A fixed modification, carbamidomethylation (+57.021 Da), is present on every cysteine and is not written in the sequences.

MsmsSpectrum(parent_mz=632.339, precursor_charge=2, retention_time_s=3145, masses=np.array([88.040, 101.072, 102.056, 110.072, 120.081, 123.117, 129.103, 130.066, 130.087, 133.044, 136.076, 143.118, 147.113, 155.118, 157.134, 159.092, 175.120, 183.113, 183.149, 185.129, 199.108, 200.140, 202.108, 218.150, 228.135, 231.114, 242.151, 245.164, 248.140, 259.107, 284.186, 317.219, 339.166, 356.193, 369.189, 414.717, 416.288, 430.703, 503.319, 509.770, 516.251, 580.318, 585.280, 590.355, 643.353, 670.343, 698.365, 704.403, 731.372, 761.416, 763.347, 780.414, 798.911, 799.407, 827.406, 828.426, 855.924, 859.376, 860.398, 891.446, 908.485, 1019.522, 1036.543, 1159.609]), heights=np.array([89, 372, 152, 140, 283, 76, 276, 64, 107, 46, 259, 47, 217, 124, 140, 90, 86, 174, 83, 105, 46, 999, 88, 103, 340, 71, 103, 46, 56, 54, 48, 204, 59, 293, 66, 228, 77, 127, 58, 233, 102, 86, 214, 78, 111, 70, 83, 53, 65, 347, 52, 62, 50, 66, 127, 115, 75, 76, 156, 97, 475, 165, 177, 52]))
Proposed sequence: NLQFGNSSVGLK 99%
Mods: none | Theoretical neutral mass: 1262.6619 Da | Explained intensity: 53% | Backbone bonds with an ion: 8 of 11 | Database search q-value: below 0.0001 | Protein: PhoD-like phosphatase metallophosphatase domain-containing protein (Esi_0166_0065, D7FMC9) | Protein's organism: Ectocarpus siliculosus | Order taken from the database: N1-L2, G5-N6, G10-L11
Labelled peaks:
* 101.072 = imm Q
* 120.081 = imm F
* 129.103 = y1-H2O+
* 130.087 = y1-NH3+
* 147.113 = y1+
* 200.140 = a2+
* 228.135 = b2+
* 242.151 = int. LQ
* 317.219 = y3+
* 339.166 = b3-NH3+
* 356.193 = b3+
* 416.288 = y4+
* 503.319 = y5+
* 509.770 = y10-H2O++
* 590.355 = y6+
* 761.416 = y8+
* 908.485 = y9+
* 1019.522 = y10-NH3+
* 1036.543 = y10+

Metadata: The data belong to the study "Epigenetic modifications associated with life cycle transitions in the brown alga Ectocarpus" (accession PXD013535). The sample comes from Ectocarpus siliculosus. The sample: strain: Ec32; material: histones from isolated nuclei; extract: acid-extracted histones, SDS-PAGE gel band, protease digest. The proteins underwent trypsin digestion. Instrument: Q Exactive HF-X, HCD.